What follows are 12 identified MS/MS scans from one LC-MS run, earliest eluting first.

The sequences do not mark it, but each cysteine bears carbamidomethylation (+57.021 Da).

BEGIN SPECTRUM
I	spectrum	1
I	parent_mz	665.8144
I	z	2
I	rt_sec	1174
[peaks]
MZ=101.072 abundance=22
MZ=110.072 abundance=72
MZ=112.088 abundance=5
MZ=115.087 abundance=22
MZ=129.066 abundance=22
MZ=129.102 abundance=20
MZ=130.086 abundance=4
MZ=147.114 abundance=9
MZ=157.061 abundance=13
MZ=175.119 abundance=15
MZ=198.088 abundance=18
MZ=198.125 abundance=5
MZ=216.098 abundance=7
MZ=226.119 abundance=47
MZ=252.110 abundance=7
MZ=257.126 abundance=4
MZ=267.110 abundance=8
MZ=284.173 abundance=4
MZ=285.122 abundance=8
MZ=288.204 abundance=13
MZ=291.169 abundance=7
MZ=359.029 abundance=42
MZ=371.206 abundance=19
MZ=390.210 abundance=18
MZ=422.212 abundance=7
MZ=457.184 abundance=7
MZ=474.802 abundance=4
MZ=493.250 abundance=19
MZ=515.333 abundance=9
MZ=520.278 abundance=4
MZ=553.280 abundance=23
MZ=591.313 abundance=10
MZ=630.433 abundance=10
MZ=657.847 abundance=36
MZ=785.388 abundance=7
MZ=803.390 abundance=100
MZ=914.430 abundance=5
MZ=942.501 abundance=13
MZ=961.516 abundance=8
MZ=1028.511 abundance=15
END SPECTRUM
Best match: GASSPQPDATQSGK - confident
Share of listed intensity explained: 38%; Measured neutral mass: 1329.614 Da
What each peak is:
a2	101.07
b2	129.07
y1-H2O	129.10
y1-NH3	130.09
y1	147.11
b3-H2O	198.09
b3	216.10
b4-H2O	285.12
y3	291.17
y5	520.28
y6	591.31
y8-H2O	785.39
y8	803.39
y9-NH3	914.43
y10	1028.51

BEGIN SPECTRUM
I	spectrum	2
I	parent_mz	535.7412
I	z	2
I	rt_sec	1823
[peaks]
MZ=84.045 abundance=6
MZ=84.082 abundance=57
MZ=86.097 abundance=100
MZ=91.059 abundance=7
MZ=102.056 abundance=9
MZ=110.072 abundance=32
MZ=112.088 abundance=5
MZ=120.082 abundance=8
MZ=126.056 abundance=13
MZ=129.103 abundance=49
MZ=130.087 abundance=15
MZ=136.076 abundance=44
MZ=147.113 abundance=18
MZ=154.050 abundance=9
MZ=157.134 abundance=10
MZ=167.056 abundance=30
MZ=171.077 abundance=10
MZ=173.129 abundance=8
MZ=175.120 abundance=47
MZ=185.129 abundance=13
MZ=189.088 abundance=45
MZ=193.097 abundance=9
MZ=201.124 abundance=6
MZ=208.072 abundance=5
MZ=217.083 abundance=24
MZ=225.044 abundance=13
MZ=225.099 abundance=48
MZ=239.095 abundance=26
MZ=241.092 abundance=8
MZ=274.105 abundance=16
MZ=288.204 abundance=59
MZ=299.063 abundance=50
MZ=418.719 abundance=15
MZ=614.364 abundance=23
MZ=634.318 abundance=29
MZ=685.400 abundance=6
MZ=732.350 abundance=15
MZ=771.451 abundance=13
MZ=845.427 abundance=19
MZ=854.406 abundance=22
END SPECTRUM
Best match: SEGYSGSDIR - confident
Share of listed intensity explained: 43%; Measured neutral mass: 1069.468 Da
What each peak is:
immonium E-H2O	84.05
immonium L/I	86.10
immonium E	102.06
immonium R-NH3	112.09
immonium Y	136.08
y1	175.12
a2	189.09
b2	217.08
b3	274.11
y2	288.20
y6	634.32
y8	854.41

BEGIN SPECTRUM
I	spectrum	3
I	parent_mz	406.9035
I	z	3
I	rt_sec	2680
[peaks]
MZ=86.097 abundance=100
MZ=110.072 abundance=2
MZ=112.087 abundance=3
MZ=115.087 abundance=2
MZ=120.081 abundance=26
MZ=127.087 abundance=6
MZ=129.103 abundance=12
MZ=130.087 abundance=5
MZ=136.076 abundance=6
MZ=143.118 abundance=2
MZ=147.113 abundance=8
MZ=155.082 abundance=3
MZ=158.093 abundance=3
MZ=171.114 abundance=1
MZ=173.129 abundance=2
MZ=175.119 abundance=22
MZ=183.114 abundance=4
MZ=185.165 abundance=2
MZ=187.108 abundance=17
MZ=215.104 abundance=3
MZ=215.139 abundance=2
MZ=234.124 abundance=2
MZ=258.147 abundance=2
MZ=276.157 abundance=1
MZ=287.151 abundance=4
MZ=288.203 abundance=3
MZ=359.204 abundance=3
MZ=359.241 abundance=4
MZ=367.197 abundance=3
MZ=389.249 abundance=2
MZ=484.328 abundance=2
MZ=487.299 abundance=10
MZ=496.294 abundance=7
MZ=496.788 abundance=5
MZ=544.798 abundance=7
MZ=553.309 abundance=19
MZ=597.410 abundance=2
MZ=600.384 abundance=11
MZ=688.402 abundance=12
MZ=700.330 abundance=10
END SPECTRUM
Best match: LNFRPTTTLR - confident
Share of listed intensity explained: 61%; Measured neutral mass: 1217.689 Da
What each peak is:
immonium L/I	86.10
immonium R-NH3	112.09
immonium F	120.08
y1-NH3	158.09
y1	175.12
TL internal	215.14
y2	288.20
y3	389.25
y8^2	496.29
y9-NH3^2	544.80
y9^2	553.31
y6	688.40

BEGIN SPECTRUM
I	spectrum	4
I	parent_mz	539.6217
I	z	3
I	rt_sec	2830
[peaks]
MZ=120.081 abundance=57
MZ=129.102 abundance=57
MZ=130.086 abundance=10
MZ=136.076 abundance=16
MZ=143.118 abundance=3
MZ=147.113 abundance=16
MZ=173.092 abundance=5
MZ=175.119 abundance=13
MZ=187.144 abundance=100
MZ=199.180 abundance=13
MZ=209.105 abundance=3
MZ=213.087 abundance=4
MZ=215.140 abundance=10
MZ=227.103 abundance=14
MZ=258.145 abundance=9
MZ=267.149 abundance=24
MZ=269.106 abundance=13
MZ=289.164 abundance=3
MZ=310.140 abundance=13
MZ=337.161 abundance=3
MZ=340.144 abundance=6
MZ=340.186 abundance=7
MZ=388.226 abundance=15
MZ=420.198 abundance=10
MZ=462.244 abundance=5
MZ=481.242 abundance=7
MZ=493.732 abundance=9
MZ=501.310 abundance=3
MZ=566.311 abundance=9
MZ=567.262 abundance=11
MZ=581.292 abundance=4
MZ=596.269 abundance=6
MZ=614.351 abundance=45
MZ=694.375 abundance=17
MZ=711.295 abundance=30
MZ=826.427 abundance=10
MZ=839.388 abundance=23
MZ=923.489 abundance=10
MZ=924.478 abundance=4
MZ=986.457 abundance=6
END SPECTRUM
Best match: LLMHAQPPDPELQK - fairly confident
Share of listed intensity explained: 38%; Measured neutral mass: 1615.843 Da
What each peak is:
y1-H2O	129.10
y1-NH3	130.09
y1	147.11
a2	199.18
y2-NH3	258.15
PPD internal	310.14
HAQ internal	337.16
MHA internal	340.14
PEL internal	340.19
y8^2	462.24
b9-NH3^2	493.73
b5	566.31
y5	614.35
b6	694.38
y7	826.43
y8	923.49

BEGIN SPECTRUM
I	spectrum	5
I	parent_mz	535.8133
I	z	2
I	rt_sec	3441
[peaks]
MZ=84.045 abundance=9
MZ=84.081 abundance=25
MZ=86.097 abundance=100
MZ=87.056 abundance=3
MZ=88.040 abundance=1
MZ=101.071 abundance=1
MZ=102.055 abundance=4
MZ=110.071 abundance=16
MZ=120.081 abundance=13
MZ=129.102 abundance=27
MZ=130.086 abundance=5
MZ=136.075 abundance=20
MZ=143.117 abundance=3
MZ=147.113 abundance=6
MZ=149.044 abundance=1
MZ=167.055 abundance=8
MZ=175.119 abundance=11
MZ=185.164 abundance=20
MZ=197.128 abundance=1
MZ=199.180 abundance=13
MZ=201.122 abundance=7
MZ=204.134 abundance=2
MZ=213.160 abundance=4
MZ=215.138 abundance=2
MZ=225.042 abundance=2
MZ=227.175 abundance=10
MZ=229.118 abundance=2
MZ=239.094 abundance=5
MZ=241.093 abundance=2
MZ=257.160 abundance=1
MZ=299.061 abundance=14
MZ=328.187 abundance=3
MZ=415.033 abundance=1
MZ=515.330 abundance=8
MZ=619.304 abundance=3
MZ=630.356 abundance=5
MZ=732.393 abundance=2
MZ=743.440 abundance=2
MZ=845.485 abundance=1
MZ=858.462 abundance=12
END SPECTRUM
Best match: LVDIDAAVVR - confident
Share of listed intensity explained: 47%; Measured neutral mass: 1069.612 Da
What each peak is:
immonium L/I	86.10
immonium D	88.04
y1	175.12
a2	185.16
DI-CO internal	201.12
b2	213.16
DI internal	229.12
y2-NH3	257.16
b3	328.19
y5	515.33
y6	630.36
y7	743.44
y8	858.46

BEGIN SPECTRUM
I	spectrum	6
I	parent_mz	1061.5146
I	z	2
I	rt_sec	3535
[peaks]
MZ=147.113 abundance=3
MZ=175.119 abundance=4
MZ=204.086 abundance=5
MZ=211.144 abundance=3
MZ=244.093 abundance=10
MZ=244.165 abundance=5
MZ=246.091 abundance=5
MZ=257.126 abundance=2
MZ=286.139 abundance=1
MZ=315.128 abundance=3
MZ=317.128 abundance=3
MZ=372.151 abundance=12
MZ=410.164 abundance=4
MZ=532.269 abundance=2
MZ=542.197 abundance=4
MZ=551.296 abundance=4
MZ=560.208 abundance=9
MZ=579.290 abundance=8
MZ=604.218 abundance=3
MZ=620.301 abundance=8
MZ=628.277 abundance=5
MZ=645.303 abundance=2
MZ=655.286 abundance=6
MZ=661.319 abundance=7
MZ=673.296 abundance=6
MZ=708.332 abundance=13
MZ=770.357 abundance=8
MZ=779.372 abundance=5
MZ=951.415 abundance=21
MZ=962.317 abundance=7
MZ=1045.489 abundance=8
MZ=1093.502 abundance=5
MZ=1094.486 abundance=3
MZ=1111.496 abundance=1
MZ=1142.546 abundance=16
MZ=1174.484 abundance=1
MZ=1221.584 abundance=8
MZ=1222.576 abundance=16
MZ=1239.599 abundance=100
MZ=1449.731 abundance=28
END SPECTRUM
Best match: GMGAQDIPLPPGNNVEAGDAAK - confident
Share of listed intensity explained: 76%; Measured neutral mass: 2121.015 Da
What each peak is:
y1	147.11
IP internal	211.14
QD internal	244.09
b3	246.09
GAQ internal	257.13
AQD internal	315.13
b4	317.13
GAQD internal	372.15
y6	532.27
b6-H2O	542.20
b6	560.21
PPGNNV internal	579.29
y13^2	620.30
a7	645.30
b7-H2O	655.29
y7	661.32
b7	673.30
b8	770.36
y11	1045.49
y12	1142.55
y13-H2O	1221.58
y13-NH3	1222.58
y13	1239.60
y15	1449.73

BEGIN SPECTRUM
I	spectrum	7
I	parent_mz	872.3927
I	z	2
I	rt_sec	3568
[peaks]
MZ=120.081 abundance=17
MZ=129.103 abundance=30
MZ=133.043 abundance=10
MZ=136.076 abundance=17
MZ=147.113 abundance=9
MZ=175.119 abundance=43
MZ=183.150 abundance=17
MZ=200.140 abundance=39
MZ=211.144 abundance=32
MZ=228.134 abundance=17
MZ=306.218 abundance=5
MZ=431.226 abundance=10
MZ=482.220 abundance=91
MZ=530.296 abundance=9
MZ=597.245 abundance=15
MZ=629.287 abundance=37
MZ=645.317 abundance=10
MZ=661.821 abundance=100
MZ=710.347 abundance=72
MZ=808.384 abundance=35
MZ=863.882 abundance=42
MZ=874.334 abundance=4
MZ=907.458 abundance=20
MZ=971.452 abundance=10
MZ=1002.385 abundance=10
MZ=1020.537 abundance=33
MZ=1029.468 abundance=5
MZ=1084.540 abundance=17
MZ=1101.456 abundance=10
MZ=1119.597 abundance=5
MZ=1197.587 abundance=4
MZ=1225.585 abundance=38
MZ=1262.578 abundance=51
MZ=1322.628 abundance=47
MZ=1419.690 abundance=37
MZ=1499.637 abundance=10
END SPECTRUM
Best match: NLGSDRVEFEDCFR - confident
Share of listed intensity explained: 41%; Measured neutral mass: 1742.771 Da
What each peak is:
immonium F	120.08
immonium C(cam)	133.04
y1	175.12
a2	200.14
b2	228.13
y3	482.22
y4	597.25
y9^2	629.29
precursor-NH3^2	863.88
y7	1002.39
y8	1101.46
b11	1262.58
y12-NH3	1499.64

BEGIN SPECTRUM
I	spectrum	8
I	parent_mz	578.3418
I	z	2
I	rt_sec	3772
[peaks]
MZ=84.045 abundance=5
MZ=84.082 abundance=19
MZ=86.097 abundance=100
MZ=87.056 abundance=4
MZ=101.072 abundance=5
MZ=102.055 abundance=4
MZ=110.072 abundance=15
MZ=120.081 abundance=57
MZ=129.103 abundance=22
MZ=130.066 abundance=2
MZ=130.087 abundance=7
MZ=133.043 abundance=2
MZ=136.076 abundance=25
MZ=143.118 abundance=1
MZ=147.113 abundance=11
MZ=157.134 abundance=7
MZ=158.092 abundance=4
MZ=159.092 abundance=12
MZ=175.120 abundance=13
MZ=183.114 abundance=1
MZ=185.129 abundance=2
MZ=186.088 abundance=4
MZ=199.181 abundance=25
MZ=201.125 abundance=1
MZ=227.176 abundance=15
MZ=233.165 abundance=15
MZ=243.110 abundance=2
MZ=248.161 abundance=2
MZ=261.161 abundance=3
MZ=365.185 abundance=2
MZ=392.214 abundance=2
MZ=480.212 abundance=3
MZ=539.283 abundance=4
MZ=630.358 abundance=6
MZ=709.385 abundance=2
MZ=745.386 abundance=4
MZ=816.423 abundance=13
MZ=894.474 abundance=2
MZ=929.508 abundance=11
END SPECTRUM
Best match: LLIADNLVER - confident
Share of listed intensity explained: 49%; Measured neutral mass: 1154.669 Da
What each peak is:
immonium E-H2O	84.05
immonium L/I	86.10
immonium N	87.06
immonium E	102.06
IA-CO internal	157.13
y1-NH3	158.09
y1	175.12
IA internal	185.13
a2	199.18
b2	227.18
y5	630.36
y6	745.39
y7	816.42
y8	929.51
Likely also present: FLNAGIFGSTK (2+, m/z 577.81): y1 147.11, y2 248.16, b2 261.16, y4 392.21, y5 539.28, y7 709.39, y9 894.47

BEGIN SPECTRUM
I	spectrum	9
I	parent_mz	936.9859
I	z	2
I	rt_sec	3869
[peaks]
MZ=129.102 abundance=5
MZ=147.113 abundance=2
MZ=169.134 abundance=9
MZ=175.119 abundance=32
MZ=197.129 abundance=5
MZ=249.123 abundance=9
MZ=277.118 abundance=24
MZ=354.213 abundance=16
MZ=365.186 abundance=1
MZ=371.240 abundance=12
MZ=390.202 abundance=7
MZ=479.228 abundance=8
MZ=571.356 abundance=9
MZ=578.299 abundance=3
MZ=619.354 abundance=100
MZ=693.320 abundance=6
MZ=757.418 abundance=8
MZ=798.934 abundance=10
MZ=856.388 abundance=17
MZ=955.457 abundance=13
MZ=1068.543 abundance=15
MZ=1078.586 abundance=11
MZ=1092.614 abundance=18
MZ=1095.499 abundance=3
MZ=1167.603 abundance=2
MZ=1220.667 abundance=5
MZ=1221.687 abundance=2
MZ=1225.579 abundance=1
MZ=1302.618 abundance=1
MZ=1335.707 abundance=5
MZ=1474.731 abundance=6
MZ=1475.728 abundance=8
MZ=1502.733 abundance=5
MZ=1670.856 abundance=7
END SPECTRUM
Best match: FELMDGAPVRGESIPVR - fairly confident
Share of listed intensity explained: 75%; Measured neutral mass: 1871.957 Da
What each peak is:
PV-CO internal	169.13
y1	175.12
PV internal	197.13
a2	249.12
b2	277.12
y3-NH3	354.21
y3	371.24
b3	390.20
y5	571.36
y12^2	619.35
y7	757.42
y15^2	798.93
y10-NH3	1092.61
y12-NH3	1220.67
b12	1302.62
y13-NH3	1335.71
a14	1474.73
a14 isotope	1475.73
b14	1502.73

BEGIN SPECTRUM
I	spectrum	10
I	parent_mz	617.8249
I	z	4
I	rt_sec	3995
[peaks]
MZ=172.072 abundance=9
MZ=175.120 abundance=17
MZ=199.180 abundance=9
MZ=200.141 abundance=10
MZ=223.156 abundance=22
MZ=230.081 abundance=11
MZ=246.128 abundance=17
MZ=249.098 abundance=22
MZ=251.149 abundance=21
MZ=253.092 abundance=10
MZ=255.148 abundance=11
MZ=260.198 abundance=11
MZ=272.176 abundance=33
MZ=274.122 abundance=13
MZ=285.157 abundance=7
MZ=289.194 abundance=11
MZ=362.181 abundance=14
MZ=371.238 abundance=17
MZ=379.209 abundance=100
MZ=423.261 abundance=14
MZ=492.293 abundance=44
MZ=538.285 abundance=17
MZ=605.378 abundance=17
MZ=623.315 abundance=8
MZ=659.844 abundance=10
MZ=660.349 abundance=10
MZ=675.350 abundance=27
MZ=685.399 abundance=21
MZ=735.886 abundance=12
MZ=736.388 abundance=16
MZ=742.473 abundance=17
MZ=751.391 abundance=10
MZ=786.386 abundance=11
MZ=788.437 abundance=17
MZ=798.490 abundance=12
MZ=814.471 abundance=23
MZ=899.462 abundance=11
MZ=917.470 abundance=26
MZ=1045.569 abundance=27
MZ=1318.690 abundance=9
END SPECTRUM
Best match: IQHIICTGNLCIKEIHDYLK - confident
Share of listed intensity explained: 63%; Measured neutral mass: 2467.270 Da
What each peak is:
GN internal	172.07
HI-CO internal	223.16
IC-CO internal	246.13
HI internal	251.15
HD internal	253.09
y2	260.20
IC internal	274.12
GNL internal	285.16
b3-NH3	362.18
b3	379.21
y3	423.26
b4	492.29
y4	538.29
b5	605.38
y10^2	659.84
y10^2 isotope	660.35
y5	675.35
y6	788.44
y7-H2O	899.46
y7	917.47
y8	1045.57
y10	1318.69

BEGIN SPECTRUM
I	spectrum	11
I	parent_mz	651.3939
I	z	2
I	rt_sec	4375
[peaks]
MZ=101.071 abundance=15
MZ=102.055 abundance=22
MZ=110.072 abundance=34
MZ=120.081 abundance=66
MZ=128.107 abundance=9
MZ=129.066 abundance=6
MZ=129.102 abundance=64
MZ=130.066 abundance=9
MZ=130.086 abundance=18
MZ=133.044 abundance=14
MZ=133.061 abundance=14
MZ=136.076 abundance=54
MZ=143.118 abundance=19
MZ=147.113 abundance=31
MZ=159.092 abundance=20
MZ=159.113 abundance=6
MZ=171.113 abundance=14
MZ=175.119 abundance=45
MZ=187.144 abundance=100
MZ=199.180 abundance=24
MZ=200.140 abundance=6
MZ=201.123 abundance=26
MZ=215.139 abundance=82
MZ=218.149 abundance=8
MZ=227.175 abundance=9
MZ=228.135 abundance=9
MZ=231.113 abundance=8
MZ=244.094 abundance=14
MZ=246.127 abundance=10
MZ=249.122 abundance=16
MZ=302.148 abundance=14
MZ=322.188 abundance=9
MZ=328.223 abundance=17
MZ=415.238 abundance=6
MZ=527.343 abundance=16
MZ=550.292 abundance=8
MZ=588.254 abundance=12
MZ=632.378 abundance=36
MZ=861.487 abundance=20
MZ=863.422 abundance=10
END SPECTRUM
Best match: TILITGAPGFLAK - confident
Share of listed intensity explained: 59%; Measured neutral mass: 1300.773 Da
What each peak is:
GA-CO internal	101.07
immonium F	120.08
GA internal	129.07
y1-H2O	129.10
y1-NH3	130.09
y1	147.11
a2	187.14
IL-CO internal	199.18
y2-H2O	200.14
y2-NH3	201.12
b2	215.14
y2	218.15
IL internal	227.18
PGF internal	302.15
b3	328.22
y6	632.38
y9	861.49

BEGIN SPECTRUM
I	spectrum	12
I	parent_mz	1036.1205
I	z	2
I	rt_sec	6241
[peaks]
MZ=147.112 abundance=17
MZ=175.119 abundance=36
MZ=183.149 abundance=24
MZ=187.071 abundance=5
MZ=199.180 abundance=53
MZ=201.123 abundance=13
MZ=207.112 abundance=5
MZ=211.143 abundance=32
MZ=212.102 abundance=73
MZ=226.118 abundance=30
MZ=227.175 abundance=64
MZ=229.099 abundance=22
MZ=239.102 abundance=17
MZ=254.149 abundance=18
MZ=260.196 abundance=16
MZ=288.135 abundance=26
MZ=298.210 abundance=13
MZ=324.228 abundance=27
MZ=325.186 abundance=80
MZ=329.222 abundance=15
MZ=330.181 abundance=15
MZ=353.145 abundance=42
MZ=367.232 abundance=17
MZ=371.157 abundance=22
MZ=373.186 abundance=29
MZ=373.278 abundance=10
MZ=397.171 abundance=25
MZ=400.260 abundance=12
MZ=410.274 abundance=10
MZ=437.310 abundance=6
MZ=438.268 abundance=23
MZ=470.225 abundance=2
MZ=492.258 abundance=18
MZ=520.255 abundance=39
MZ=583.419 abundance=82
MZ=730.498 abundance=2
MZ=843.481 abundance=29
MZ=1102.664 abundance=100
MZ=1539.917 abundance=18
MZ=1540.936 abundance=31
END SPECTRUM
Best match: LLASFPNLLPQFFPLLLK - confident
Share of listed intensity explained: 53%; Measured neutral mass: 2070.226 Da
What each peak is:
y1	147.11
a2	199.18
b2	227.18
y2	260.20
b3	298.21
LLP internal	324.23
PNL internal	325.19
b4-H2O	367.23
PQF internal	373.19
y3	373.28
PLLL internal	437.31
PNLL internal	438.27
PQFF internal	520.26
y5	583.42
y6	730.50
y9	1102.66
y13	1539.92

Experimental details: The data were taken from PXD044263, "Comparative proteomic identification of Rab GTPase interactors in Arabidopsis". Source species: Arabidopsis thaliana. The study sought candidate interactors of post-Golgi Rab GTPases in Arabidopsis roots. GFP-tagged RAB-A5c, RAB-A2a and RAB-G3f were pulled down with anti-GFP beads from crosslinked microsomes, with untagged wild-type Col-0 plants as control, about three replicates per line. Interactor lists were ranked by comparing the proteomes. The sample: strain: Col-0; material: roots; treatment: naphthyl acetic acid; dose: 5 µM; time: 3 days after treatment (17 days growth); medium: 0.3x Murashige and Skoog, 1% sucrose, liquid; extract: anti-GFP co-immunoprecipitation of crosslinked microsomes. The proteins had been digested by trypsin. Note that the instrument was Q Exactive.